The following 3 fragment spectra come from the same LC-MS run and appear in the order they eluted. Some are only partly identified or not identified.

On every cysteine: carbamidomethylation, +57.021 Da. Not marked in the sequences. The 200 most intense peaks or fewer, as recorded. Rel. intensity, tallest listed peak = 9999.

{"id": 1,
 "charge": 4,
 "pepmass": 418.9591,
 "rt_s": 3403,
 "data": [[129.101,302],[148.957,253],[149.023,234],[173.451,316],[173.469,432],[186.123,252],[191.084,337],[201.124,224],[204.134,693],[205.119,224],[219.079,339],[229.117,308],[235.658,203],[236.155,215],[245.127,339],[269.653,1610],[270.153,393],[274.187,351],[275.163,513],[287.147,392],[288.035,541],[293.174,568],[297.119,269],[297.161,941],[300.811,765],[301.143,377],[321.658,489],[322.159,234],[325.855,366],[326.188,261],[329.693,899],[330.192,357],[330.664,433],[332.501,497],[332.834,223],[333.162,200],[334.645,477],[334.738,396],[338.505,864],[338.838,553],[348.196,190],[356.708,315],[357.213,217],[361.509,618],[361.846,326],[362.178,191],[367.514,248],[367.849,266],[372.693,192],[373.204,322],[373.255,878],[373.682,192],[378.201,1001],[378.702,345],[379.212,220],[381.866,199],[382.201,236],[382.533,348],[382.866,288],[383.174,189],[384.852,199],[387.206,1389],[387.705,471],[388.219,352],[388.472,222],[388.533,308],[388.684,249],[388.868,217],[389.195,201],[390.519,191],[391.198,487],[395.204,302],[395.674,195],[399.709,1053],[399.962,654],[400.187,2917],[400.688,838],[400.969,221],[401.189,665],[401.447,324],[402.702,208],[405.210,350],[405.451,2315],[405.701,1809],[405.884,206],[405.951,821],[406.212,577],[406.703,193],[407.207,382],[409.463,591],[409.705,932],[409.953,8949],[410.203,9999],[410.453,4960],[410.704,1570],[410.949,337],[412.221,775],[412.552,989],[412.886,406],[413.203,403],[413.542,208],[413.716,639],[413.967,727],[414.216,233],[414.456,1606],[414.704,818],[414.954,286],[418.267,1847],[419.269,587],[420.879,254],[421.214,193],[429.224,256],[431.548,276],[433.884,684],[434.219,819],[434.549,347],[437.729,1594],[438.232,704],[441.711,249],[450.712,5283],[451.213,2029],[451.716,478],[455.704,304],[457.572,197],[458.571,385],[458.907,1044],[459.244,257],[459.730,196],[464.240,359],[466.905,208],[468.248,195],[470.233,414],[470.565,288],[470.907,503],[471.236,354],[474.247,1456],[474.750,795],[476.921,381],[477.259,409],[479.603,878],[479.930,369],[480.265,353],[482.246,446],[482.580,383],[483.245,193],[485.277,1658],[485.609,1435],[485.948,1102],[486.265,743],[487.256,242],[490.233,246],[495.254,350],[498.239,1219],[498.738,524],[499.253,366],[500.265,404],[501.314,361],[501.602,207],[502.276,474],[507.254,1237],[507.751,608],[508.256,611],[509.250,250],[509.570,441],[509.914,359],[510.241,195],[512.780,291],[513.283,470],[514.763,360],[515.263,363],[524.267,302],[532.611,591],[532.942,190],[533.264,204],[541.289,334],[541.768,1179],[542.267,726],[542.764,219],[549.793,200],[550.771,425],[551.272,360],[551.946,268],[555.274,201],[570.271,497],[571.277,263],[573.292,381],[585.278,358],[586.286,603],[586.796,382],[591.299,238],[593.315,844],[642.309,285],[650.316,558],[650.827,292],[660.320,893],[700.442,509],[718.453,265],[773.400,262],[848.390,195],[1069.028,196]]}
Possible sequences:
1) KIDESSLTGESDHVR (confidence 0.30)
Identified fragments: 274.187 y2, 287.147 b5 2+, 300.811 y8 3+, 301.143 y8 3+ M+1, 321.658 b6-H2O 2+, 322.159 b6-H2O 2+ M+1, 330.664 b6 2+, 338.505 y9 3+, 338.838 y9 3+ M+1, 367.514 y10 3+, 367.849 y10 3+ M+1, 378.201 b7-H2O 2+, 378.702 b7-H2O 2+ M+1, 387.206 b7 2+, 387.705 b7 2+ M+1, 400.187 y7 2+, 400.688 y7 2+ M+1, 401.189 y7 2+ M+2, 414.456 p-H2O 4+, 414.704 p-NH3 4+, 414.954 p-NH3 4+ M+1, 437.729 b8 2+, 438.232 b8 2+ M+1, 441.711 y8-H2O 2+, 450.712 y8 2+, 451.213 y8 2+ M+1, 451.716 y8 2+ M+2, 468.248 b4-H2O, 507.254 y9 2+, 507.751 y9 2+ M+1, 508.256 y9 2+ M+2, 509.250 y4-NH3, 541.768 y10-H2O 2+, 542.267 y10-H2O 2+ M+1, 542.764 y10-H2O 2+ M+2, 550.771 y10 2+, 551.272 y10 2+ M+1, 555.274 b5-H2O, 573.292 b5, 585.278 y11-H2O 2+, 642.309 b6-H2O, 660.320 b6, 773.400 b7

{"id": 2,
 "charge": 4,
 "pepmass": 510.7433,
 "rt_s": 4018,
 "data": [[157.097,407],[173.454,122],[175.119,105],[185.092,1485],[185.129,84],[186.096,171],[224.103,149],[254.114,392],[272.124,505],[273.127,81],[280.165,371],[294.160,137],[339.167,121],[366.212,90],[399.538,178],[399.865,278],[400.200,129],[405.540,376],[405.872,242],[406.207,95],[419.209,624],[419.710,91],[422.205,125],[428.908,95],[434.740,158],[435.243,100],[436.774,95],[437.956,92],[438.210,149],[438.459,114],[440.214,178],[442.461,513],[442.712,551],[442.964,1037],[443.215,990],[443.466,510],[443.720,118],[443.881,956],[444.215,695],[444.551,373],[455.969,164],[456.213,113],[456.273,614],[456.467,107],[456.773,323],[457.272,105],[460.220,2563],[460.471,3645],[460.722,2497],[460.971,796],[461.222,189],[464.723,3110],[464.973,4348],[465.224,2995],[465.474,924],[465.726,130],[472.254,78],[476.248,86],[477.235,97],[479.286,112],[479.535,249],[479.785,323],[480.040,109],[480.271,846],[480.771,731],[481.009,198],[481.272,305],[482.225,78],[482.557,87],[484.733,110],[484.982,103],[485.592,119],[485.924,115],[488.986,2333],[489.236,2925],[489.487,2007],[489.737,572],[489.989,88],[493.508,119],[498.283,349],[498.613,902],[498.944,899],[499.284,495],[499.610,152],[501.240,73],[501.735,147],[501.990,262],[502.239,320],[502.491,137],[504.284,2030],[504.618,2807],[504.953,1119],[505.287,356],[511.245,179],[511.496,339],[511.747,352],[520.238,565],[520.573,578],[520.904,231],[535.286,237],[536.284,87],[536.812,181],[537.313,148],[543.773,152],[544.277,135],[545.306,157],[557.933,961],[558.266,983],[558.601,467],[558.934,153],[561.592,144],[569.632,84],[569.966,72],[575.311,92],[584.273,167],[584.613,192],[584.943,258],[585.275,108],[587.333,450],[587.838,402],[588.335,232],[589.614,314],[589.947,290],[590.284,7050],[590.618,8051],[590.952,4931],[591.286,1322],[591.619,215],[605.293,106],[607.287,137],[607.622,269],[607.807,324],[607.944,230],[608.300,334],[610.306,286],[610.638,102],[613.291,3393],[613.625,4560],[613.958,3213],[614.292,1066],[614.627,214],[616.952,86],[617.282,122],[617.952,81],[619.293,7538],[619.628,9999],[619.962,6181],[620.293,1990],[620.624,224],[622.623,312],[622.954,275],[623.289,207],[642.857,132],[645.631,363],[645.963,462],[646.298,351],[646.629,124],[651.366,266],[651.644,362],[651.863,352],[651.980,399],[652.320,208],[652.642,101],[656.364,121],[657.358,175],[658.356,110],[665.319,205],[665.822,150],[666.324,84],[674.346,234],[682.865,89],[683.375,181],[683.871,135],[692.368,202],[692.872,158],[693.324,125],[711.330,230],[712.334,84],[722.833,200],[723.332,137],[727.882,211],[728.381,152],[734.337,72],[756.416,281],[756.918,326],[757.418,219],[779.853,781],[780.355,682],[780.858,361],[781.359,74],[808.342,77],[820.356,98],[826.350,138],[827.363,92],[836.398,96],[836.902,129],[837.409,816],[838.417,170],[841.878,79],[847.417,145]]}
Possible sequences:
1) SPSPLNDDQW(diox)HRVTAER (confidence 0.85)
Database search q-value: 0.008 | Protein match: Contactin-associated protein-like 2 (Cntnap2, Q9CPW0) | Order not fixed by the main ion series: T14-E16
Identified fragments: 157.097 a2, 175.119 y1, 185.092 b2, 186.096 b2 M+1, 254.114 b3-H2O, 272.124 b3, 273.127 b3 M+1, 366.212 y6 2+, 405.540 y9 3+, 405.872 y9 3+ M+1, 406.207 y9 3+ M+2, 434.740 y7 2+, 435.243 y7 2+ M+1, 440.214 PLND internal, 442.964 y14 4+, 443.215 y14 4+ M+1, 443.466 y14 4+ M+2, 443.720 y14 4+ M+3, 443.881 y10 3+, 444.215 y10 3+ M+1, 444.551 y10 3+ M+2, 464.723 y15 4+, 464.973 y15 4+ M+1, 465.224 y15 4+ M+2, 465.474 y15 4+ M+3, 476.248 y4, 482.225 y11 3+, 482.557 y11 3+ M+1, 488.986 y16 4+, 489.236 y16 4+ M+1, 489.487 y16 4+ M+2, 489.737 y16 4+ M+3, 520.238 y12 3+, 520.573 y12 3+ M+1, 520.904 y12 3+ M+2, 543.773 y8 2+, 544.277 y8 2+ M+1, 557.933 y13 3+, 558.266 y13 3+ M+1, 558.601 y13 3+ M+2, 558.934 y13 3+ M+3, 575.311 y5, 590.284 y14 3+, 590.618 y14 3+ M+1, 590.952 y14 3+ M+2, 591.286 y14 3+ M+3, 607.807 y9 2+, 619.293 y15 3+, 619.628 y15 3+ M+1, 619.962 y15 3+ M+2, 620.293 y15 3+ M+3, 622.623 b16 3+, 622.954 b16 3+ M+1, 623.289 b16 3+ M+2, 651.644 y16 3+, 651.980 y16 3+ M+1, 652.320 y16 3+ M+2, 665.319 y10 2+, 665.822 y10 2+ M+1, 666.324 y10 2+ M+2, 693.324 b7-H2O, 711.330 b7, 712.334 b7 M+1, 722.833 y11 2+, 723.332 y11 2+ M+1, 779.853 y12 2+, 780.355 y12 2+ M+1, 780.858 y12 2+ M+2, 781.359 y12 2+ M+3, 808.342 b8-H2O, 826.350 b8, 836.398 y13 2+, 836.902 y13 2+ M+1

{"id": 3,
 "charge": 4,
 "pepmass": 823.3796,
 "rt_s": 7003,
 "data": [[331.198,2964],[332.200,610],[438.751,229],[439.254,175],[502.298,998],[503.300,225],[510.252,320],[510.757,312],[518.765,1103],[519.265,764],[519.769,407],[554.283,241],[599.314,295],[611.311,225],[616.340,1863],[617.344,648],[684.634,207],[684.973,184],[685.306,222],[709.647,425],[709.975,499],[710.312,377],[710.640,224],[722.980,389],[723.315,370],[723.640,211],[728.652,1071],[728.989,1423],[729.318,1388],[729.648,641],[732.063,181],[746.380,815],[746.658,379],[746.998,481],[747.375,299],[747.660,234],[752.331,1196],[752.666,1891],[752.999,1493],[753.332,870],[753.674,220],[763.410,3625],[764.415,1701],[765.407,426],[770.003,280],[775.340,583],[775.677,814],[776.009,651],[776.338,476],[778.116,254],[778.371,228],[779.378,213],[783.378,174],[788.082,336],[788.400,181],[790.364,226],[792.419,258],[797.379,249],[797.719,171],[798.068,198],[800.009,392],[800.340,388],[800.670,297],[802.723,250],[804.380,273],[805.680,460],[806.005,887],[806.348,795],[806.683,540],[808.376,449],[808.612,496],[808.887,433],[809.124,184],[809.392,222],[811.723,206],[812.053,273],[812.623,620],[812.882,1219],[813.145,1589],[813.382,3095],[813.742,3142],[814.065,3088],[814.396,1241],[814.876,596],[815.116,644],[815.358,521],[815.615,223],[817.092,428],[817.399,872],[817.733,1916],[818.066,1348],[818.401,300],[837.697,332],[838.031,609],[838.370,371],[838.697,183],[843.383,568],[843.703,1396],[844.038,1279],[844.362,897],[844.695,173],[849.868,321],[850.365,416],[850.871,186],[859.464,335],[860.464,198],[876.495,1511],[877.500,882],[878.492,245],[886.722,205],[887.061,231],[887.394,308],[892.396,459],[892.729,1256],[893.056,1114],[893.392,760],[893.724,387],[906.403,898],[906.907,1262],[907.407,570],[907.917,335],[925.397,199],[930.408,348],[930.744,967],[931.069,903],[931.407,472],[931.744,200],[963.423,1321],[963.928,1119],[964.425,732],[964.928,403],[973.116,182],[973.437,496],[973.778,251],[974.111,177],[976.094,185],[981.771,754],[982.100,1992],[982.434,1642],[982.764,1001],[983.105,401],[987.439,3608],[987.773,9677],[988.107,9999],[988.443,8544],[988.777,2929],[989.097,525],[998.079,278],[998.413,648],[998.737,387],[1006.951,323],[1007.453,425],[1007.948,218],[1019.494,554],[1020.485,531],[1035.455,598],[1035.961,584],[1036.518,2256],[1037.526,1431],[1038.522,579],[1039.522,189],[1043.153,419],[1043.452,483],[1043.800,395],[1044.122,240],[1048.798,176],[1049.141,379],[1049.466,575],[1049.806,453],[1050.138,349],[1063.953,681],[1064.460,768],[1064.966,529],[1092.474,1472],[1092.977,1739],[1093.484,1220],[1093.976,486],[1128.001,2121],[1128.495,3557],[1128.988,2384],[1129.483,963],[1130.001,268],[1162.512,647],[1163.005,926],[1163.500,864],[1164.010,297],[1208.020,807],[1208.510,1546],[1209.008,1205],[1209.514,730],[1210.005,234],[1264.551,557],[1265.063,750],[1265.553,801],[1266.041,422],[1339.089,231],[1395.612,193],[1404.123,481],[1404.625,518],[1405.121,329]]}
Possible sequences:
1) KFTQCNVEEYHDFLNSGGGACLFNK(carb)PSK (confidence 0.35)
Identified fragments: 331.198 y3, 332.200 y3 M+1, 438.751 y7 2+, 439.254 y7 2+ M+1, 502.298 y4, 503.300 y4 M+1, 510.252 y8-NH3 2+, 510.757 y8-NH3 2+ M+1, 518.765 y8 2+, 519.265 y8 2+ M+1, 519.769 y8 2+ M+2, 554.283 y9 2+, 599.314 y5-NH3, 611.311 y11 2+, 616.340 y5, 617.344 y5 M+1, 709.647 b18 3+, 709.975 b18 3+ M+1, 710.312 b18 3+ M+2, 710.640 b18 3+ M+3, 728.652 b19 3+, 728.989 b19 3+ M+1, 729.318 b19 3+ M+2, 729.648 b19 3+ M+3, 746.380 y6-NH3, 752.331 b20 3+, 752.666 b20 3+ M+1, 752.999 b20 3+ M+2, 753.332 b20 3+ M+3, 763.410 y6, 764.415 y6 M+1, 805.680 b21 3+, 843.383 b22 3+, 849.868 b13 2+, 850.365 b13 2+ M+1, 850.871 b13 2+ M+2, 859.464 y7-NH3, 860.464 y7-NH3 M+1, 876.495 y7, 877.500 y7 M+1, 892.396 b23 3+, 892.729 b23 3+ M+1, 893.056 b23 3+ M+2, 893.392 b23 3+ M+3, 906.403 b14 2+, 906.907 b14 2+ M+1, 907.407 b14 2+ M+2, 907.917 b14 2+ M+3, 930.408 b24 3+, 930.744 b24 3+ M+1, 963.423 b15 2+, 963.928 b15 2+ M+1, 964.425 b15 2+ M+2, 964.928 b15 2+ M+3, 987.439 b25 3+, 987.773 b25 3+ M+1, 988.107 b25 3+ M+2, 988.443 b25 3+ M+3, 1006.951 b16 2+, 1007.453 b16 2+ M+1, 1007.948 b16 2+ M+2, 1019.494 y8-NH3, 1035.455 b17 2+, 1035.961 b17 2+ M+1, 1036.518 y8, 1037.526 y8 M+1, 1038.522 y8 M+2, 1039.522 y8 M+3, 1048.798 b27 3+, 1049.141 b27 3+ M+1, 1063.953 b18 2+, 1064.460 b18 2+ M+1, 1064.966 b18 2+ M+2, 1092.474 b19 2+, 1092.977 b19 2+ M+1, 1093.484 b19 2+ M+2, 1128.001 b20 2+, 1128.495 b20 2+ M+1, 1128.988 b20 2+ M+2, 1129.483 b20 2+ M+3, 1208.020 b21 2+, 1264.551 b22 2+, 1265.063 b22 2+ M+1

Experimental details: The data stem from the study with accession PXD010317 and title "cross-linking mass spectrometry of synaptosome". Sample source (organism): Mus musculus. Cross-linking mass spectrometry with the MS-cleavable cross-linker DSSO was used to map protein-protein interactions and complex architecture in synaptosome and microsome fractions from mouse hippocampus and cerebellum. Each preparation was fractionated by strong cation exchange and the later, higher-charged fractions were analysed by LC-MS. The proteins had been digested by trypsin. MS instrument: LTQ Orbitrap Elite | fragmentation: CID.